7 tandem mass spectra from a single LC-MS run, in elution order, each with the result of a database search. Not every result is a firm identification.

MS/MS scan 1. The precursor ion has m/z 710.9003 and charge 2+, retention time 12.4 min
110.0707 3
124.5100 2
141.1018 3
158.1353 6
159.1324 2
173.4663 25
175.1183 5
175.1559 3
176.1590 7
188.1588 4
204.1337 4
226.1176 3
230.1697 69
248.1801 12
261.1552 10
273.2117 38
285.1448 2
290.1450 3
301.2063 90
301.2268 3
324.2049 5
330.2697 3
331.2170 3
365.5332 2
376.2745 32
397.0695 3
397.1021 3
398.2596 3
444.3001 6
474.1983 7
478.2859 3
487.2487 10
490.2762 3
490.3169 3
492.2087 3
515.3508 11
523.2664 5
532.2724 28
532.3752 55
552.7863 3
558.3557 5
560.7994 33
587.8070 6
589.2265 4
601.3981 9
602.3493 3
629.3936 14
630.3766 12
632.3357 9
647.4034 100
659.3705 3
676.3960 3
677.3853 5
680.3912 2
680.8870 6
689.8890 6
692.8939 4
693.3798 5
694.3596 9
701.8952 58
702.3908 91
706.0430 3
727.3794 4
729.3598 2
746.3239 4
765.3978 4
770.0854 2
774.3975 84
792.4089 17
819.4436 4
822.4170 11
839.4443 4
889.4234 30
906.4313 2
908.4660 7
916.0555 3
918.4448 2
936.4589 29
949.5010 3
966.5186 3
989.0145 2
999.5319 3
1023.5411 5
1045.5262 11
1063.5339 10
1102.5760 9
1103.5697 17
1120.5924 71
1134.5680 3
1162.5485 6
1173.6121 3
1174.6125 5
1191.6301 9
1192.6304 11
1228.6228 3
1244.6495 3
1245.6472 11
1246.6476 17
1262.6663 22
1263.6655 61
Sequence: [+229.1629]-APGFGDN[+0.9840]RK[+229.1629]
Confidence: 0.99
Taxon: Chaetomium thermophilum | Precursor neutral mass: 1419.786 Da
Fragment annotation:
  230.1697 cleaved tag
  273.2117 a1+
  301.2063 b1+
  376.2745 y1+
  398.2596 b2+
  474.1983 PGFGD internal
  515.3508 y2-NH3+
  523.2664 b8++
  532.3752 y2+
  560.7994 y8++
  589.2265 PGFGDN[+0.9840] internal
  602.3493 b4+
  629.3936 y3-H2O+
  630.3766 y3-NH3+
  647.4034 y3+
  659.3705 b5+
  701.8952 parent-H2O++
  702.3908 parent-NH3++
  774.3975 b6+
  819.4436 y5+
  889.4234 b7+
  949.5010 y6-NH3+
  966.5186 y6+
  1023.5411 y7+
  1045.5262 b8+
  1102.5760 y8-H2O+
  1103.5697 y8-NH3+
  1120.5924 y8+

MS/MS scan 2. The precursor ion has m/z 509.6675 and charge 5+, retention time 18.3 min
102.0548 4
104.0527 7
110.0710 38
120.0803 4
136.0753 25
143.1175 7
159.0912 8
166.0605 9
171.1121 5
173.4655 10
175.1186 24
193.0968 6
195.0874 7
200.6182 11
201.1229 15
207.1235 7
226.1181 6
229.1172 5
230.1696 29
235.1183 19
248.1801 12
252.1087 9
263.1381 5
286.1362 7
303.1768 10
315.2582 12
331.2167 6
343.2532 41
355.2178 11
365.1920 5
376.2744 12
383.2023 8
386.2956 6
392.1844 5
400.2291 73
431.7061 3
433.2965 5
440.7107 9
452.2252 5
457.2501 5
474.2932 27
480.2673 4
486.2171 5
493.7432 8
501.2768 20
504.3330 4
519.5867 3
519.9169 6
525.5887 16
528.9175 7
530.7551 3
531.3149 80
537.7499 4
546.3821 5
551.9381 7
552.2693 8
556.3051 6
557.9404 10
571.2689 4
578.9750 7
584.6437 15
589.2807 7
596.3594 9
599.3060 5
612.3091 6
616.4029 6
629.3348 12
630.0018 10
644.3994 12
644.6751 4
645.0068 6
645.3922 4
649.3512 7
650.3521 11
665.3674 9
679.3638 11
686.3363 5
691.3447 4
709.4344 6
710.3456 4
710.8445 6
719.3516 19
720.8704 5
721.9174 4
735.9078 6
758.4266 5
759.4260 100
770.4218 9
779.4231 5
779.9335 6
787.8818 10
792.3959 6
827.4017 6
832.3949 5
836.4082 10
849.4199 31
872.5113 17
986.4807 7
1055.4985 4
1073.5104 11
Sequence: [+229.1629]-LMGLDLPHGGHLSHGYQTPQR selected as M+1
Confidence: 0.99
Taxon: Chaetomium thermophilum | Precursor neutral mass: 2543.301 Da (M+1 peak)
Fragment annotation:
  104.0527 M immonium
  110.0710 H immonium
  136.0753 Y immonium
  143.1175 GL-CO internal
  171.1121 GL internal
  175.1186 y1+
  195.0874 HG internal
  200.6182 y3++
  201.1229 LS internal
  207.1235 PH-CO internal
  226.1181 PQ internal
  229.1172 LD internal
  230.1696 cleaved tag
  235.1183 PH internal
  252.1087 HGG internal
  303.1768 y2+
  315.2582 a1+
  343.2532 b1+
  365.1920 GGHL internal
  383.2023 y3-NH3+
  400.2291 y3+
  474.2932 b2+
  486.2171 PHGGH internal
  493.7432 y8++
  501.2768 y4+
  525.5887 y14+++
  531.3149 b3+
  557.9404 y15+++
  584.6437 b15+++
  599.3060 PHGGHL internal
  612.3091 y5-NH3+
  616.4029 a4+
  629.3348 y5+
  644.3994 b4+
  679.3638 b11++
  710.3456 y13-H2O++
  710.8445 y13-NH3++
  719.3516 y13++
  735.9078 b12++
  759.4260 b5+
  770.4218 b13-H2O++
  779.4231 b13++
  787.8818 y14++
  792.3959 y6+
  827.4017 y15-H2O++
  832.3949 y7-NH3+
  836.4082 y15++
  849.4199 y7+
  872.5113 b6+
  986.4807 y8+
  1055.4985 y9-H2O+
  1073.5104 y9+

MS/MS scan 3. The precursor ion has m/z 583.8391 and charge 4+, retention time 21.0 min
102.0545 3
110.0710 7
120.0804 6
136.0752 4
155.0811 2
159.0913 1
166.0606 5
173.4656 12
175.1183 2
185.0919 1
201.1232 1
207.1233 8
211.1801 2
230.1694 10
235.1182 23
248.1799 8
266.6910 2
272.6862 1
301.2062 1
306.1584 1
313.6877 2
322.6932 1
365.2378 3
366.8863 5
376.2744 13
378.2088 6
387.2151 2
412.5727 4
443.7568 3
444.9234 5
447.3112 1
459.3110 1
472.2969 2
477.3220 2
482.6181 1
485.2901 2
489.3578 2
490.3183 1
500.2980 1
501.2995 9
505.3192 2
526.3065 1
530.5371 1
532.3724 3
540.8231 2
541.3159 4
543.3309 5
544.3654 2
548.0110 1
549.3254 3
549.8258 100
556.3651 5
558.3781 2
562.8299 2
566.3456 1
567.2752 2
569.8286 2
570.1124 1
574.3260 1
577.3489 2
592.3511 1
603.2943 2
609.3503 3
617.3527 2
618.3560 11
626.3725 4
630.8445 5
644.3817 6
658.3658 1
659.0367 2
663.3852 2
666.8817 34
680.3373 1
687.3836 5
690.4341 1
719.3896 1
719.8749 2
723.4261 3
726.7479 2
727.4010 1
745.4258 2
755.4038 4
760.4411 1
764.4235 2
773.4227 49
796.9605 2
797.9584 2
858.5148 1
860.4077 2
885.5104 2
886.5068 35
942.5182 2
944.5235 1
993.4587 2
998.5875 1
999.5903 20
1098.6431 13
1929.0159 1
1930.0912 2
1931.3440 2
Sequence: [+229.1629]-ELATEILPHPPTGVDRK[+229.1629] selected as M+1
Confidence: 0.99
Taxon: Chaetomium thermophilum | Precursor neutral mass: 2331.327 Da (M+1 peak)
Fragment annotation:
  102.0545 E immonium
  110.0710 H immonium
  207.1233 PH-CO internal
  230.1694 cleaved tag
  235.1182 PH internal
  266.6910 y2++
  366.8863 y8+++
  376.2744 y1+
  412.5727 y9+++
  444.9234 y10+++
  472.2969 b2+
  482.6181 y11+++
  501.2995 y7++
  532.3724 y2+
  540.8231 y8-H2O++
  541.3159 y8-NH3++
  543.3309 b3+
  549.8258 y8++
  567.2752 PPTGVD internal
  609.3503 y9-H2O++
  617.3527 b9++
  618.3560 y9++
  626.3725 b4-H2O+
  644.3817 b4+
  658.3658 y10-NH3++
  666.8817 y10++
  723.4261 y11++
  745.4258 a5+
  773.4227 b5+
  858.5148 a6+
  886.5068 b6+
  999.5903 b7+
  1098.6431 y8+

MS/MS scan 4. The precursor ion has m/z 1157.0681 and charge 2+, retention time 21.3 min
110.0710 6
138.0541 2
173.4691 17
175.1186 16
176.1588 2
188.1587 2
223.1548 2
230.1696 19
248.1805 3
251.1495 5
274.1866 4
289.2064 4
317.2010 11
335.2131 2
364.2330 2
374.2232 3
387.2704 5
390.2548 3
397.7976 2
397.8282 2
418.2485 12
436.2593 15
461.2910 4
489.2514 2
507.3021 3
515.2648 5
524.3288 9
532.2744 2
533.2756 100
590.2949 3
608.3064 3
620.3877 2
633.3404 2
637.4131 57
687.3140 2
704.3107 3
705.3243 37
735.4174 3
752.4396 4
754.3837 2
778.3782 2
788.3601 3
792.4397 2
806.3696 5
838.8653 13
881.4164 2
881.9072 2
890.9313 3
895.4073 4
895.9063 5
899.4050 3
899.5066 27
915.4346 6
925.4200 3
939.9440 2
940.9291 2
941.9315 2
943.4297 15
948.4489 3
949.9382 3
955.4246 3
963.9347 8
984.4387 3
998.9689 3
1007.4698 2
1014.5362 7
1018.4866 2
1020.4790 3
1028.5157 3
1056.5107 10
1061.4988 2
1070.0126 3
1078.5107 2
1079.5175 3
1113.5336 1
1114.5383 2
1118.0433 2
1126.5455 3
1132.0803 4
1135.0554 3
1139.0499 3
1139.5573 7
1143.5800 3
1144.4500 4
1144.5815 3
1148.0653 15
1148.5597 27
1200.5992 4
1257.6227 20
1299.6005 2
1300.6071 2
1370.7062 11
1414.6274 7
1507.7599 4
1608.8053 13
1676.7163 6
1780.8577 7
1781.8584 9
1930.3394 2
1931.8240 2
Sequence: [+229.1629]-STN[+0.9840]GDTHLGGEDFDIHLVR
Confidence: 0.99
Taxon: Chaetomium thermophilum | Precursor neutral mass: 2312.122 Da
Fragment annotation:
  110.0710 H immonium
  175.1186 y1+
  223.1548 HL-CO internal
  230.1696 cleaved tag
  251.1495 HL internal
  274.1866 y2+
  289.2064 a1+
  317.2010 b1+
  364.2330 IHL internal
  387.2704 y3+
  390.2548 a2+
  418.2485 b2+
  507.3021 y4-NH3+
  515.2648 b3-H2O+
  524.3288 y4+
  533.2756 b3+
  590.2949 b4+
  620.3877 y5-NH3+
  637.4131 y5+
  687.3140 b5-H2O+
  705.3243 b5+
  735.4174 y6-NH3+
  752.4396 y6+
  754.3837 y13++
  778.3782 a6+
  788.3601 b6-H2O+
  806.3696 b6+
  838.8653 b14++
  890.9313 y16++
  895.4073 b15++
  895.9063 b15++ iso1
  899.5066 y7+
  915.4346 a7+
  925.4200 b7-H2O+
  943.4297 b7+
  948.4489 y17++
  955.4246 b16-NH3++
  963.9347 b16++
  998.9689 y18++
  1014.5362 y8+
  1020.4790 b17++
  1028.5157 a8+
  1056.5107 b8+
  1061.4988 b18-NH3++
  1070.0126 b18++
  1113.5336 b9+
  1114.5383 b9+ iso1
  1126.5455 y9-NH3+
  1143.5800 y9+
  1144.5815 y9+ iso1
  1148.0653 parent-H2O++
  1148.5597 parent-NH3++
  1200.5992 y10+
  1257.6227 y11+
  1299.6005 b11+
  1300.6071 b11+ iso1
  1370.7062 y12+
  1414.6274 b12+
  1507.7599 y13+
  1608.8053 y14+
  1676.7163 b14+
  1780.8577 y16+
  1781.8584 y16+ iso1

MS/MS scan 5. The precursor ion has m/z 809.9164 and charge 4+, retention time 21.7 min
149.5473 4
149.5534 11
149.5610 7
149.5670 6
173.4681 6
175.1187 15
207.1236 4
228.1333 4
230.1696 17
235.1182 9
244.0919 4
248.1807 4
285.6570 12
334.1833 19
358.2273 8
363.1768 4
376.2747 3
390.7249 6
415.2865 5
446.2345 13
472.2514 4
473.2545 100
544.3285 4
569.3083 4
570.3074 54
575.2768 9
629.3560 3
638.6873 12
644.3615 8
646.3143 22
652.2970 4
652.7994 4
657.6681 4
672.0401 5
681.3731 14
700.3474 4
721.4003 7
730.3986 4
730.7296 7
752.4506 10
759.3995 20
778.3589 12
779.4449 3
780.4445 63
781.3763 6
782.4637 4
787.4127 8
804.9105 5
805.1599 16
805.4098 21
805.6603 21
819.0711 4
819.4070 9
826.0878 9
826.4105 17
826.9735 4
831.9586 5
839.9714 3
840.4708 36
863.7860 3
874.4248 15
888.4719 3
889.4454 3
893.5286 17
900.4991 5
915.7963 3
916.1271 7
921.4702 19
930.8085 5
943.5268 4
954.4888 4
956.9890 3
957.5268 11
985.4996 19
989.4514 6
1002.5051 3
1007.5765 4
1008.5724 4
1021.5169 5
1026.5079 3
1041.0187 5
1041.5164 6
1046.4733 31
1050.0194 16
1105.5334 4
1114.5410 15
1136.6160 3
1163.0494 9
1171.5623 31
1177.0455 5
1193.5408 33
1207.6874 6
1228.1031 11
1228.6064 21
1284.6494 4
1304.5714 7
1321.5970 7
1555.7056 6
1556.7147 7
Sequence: [+229.1629]-QDPPILNEEGK[+229.1629]PHQFGDDIAEAAER selected as M+2
Confidence: 0.99
Taxon: Chaetomium thermophilum | Precursor neutral mass: 3235.636 Da (M+2 peak)
Fragment annotation:
  175.1187 y1+
  207.1236 PH-CO internal
  228.1333 LN internal
  230.1696 cleaved tag
  235.1182 PH internal
  244.0919 NE internal
  358.2273 b1+
  363.1768 PHQ internal
  415.2865 GK[+229.1629] internal
  446.2345 y4+
  473.2545 b2+
  544.3285 EGK[+229.1629] internal
  570.3074 b3+
  575.2768 y5+
  638.6873 b13+++
  646.3143 y6+
  652.2970 y12-H2O++
  652.7994 y12-H2O++ iso1
  681.3731 b14+++
  700.3474 y17+++
  730.3986 b15+++
  730.7296 b15+++ iso1
  752.4506 a5+
  759.3995 y7+
  778.3589 y14++
  780.4445 b5+
  781.3763 y19+++
  804.9105 parent-H2O++++
  805.1599 parent-NH3++++
  805.4098 parent-NH3++++ iso1
  805.6603 parent-NH3++++ iso2
  819.0711 y20+++
  819.4070 y20+++ iso1
  826.0878 b18+++
  831.9586 b11-NH3++
  840.4708 b11++
  863.7860 b19+++
  874.4248 y8+
  893.5286 b6+
  921.4702 y23+++
  956.9890 y15++
  957.5268 b13++
  985.4996 y16++
  989.4514 y9+
  1007.5765 b7+
  1008.5724 b7+ iso1
  1041.0187 y17-H2O++
  1041.5164 y17-H2O++ iso1
  1046.4733 y10+
  1050.0194 y17++
  1105.5334 y18-H2O++
  1114.5410 y18++
  1136.6160 b8+
  1163.0494 y19-NH3++
  1171.5623 y19++
  1193.5408 y11+
  1228.1031 y20++
  1228.6064 y20++ iso1
  1284.6494 y21++
  1304.5714 y12-NH3+
  1321.5970 y12+
  1555.7056 y14+
  1556.7147 y14+ iso1

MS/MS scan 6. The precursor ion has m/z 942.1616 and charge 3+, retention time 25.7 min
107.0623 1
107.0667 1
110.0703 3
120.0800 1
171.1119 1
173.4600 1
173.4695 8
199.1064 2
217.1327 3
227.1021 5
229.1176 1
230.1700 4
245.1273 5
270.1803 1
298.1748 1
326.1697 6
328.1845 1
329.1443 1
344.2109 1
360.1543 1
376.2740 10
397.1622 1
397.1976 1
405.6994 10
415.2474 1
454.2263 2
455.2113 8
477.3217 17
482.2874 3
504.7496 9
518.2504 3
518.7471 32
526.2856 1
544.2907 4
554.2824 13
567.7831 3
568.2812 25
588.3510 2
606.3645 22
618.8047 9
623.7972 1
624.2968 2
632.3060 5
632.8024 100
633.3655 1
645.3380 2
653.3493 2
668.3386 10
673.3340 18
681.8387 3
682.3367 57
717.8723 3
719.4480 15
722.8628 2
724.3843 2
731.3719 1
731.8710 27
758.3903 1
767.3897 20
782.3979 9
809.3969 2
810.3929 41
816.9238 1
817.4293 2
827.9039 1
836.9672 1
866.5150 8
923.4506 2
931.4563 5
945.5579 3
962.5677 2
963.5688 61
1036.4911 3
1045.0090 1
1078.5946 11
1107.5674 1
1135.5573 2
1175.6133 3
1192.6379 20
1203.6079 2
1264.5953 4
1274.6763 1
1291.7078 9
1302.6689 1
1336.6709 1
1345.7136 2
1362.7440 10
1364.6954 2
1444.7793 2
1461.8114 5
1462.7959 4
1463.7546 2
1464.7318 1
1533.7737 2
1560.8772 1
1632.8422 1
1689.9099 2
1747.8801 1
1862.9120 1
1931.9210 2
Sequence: [+229.1629]-NAQ[+0.9840]EHPEVEVVAVNDPFIETK[+229.1629]
Confidence: 0.98
Taxon: Chaetomium thermophilum | Precursor neutral mass: 2823.463 Da
Fragment annotation:
  110.0703 H immonium
  120.0800 F immonium
  171.1119 VA internal
  199.1064 PE-CO internal
  217.1327 PF-CO internal
  227.1021 PE internal
  229.1176 EV internal
  230.1700 cleaved tag
  245.1273 PF internal
  270.1803 VVA internal
  326.1697 PEV internal
  328.1845 VEV internal
  329.1443 VND internal
  344.2109 b1+
  360.1543 DPF internal
  376.2740 y1+
  405.6994 b5++
  415.2474 b2+
  454.2263 b6++
  455.2113 PEVE internal
  477.3217 y2+
  482.2874 y6++
  518.7471 b7++
  526.2856 b3-H2O+
  544.2907 b3+
  554.2824 PEVEV internal
  568.2812 b8++
  588.3510 y3-H2O+
  606.3645 y3+
  623.7972 b9-H2O++
  632.8024 b9++
  645.3380 a4+
  653.3493 PEVEVV internal
  673.3340 b4+
  682.3367 b10++
  719.4480 y4+
  722.8628 b11-H2O++
  731.8710 b11++
  758.3903 b12-H2O++
  767.3897 b12++
  782.3979 a5+
  810.3929 b5+
  816.9238 b13++
  817.4293 b13++ iso1
  866.5150 y5+
  931.4563 b15++
  945.5579 y6-H2O+
  963.5688 y6+
  1036.4911 b7+
  1045.0090 b17-NH3++
  1078.5946 y7+
  1107.5674 a8+
  1135.5573 b8+
  1175.6133 y8-NH3+
  1192.6379 y8+
  1264.5953 b9+
  1274.6763 y9-NH3+
  1291.7078 y9+
  1345.7136 y10-NH3+
  1362.7440 y10+
  1444.7793 y11-NH3+
  1461.8114 y11+
  1533.7737 b12+
  1560.8772 y12+
  1632.8422 b13+
  1689.9099 y13+

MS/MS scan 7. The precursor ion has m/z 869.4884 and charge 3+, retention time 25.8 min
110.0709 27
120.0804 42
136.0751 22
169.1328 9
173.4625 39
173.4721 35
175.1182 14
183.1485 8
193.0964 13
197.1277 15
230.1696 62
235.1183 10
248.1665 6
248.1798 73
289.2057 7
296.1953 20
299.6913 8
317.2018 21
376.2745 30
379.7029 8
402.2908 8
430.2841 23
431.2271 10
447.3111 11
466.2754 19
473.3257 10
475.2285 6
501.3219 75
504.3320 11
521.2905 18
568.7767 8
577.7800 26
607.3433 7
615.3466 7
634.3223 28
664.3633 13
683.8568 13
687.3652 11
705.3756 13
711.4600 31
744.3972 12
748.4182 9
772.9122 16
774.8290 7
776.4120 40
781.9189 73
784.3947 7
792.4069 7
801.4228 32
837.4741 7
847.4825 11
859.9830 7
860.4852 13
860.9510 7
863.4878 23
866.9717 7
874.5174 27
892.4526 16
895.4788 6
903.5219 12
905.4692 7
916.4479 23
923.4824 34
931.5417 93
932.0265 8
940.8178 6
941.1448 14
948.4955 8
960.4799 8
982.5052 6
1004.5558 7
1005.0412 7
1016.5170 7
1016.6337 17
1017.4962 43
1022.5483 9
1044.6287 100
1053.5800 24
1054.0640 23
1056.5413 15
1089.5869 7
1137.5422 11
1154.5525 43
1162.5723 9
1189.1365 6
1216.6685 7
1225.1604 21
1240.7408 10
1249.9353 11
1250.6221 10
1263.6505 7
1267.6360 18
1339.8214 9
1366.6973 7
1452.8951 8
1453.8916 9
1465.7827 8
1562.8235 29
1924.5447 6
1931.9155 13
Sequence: [+229.1629]-SIAPLYGIPVVLHTDH[+57.0215]C[+57.0215]AK[+229.1629]
Confidence: 0.65
Precursor neutral mass: 2605.443 Da
Fragment annotation:
  110.0709 H immonium
  136.0751 Y immonium
  169.1328 PV-CO internal
  197.1277 PV internal
  230.1696 cleaved tag
  289.2057 a1+
  296.1953 PVV internal
  317.2018 b1+
  376.2745 y1+
  402.2908 a2+
  430.2841 b2+
  431.2271 PLYG internal
  447.3111 y2+
  473.3257 a3+
  501.3219 b3+
  568.7767 y7-H2O++
  577.7800 y7++
  607.3433 y3+
  634.3223 y8++
  683.8568 y9++
  711.4600 b5+
  772.9122 y11-H2O++
  781.9189 y11++
  784.3947 y4-NH3+
  801.4228 y4+
  863.4878 parent-H2O+++
  866.9717 y13++
  874.5174 b6+
  903.5219 b15++
  916.4479 y5+
  931.5417 b7+
  948.4955 y14++
  1005.0412 y15++
  1016.6337 a8+
  1017.4962 y6+
  1044.6287 b8+
  1053.5800 y16++
  1154.5525 y7+
  1240.7408 b10+
  1250.6221 y8-NH3+
  1267.6360 y8+
  1339.8214 b11+
  1366.6973 y9+
  1452.8951 b12+
  1453.8916 b12+ iso1
  1465.7827 y10+
  1562.8235 y11+

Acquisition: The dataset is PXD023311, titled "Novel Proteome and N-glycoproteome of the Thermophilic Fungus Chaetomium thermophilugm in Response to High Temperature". This one is from Thermochaetoides thermophila. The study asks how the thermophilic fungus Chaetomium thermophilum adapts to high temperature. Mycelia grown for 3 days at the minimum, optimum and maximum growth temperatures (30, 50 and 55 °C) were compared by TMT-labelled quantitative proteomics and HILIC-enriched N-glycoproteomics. Conditions of this sample: strain: CGMCC 3.17990; material: mycelium; medium: CCM medium; time: 3 days growth; temperature: 30, 50 and 55 °C mixed in one TMT set; fraction: 3. Proteins were subjected to digestion with trypsin. Instrument used: Q Exactive Plus. Fragmentation used: HCD.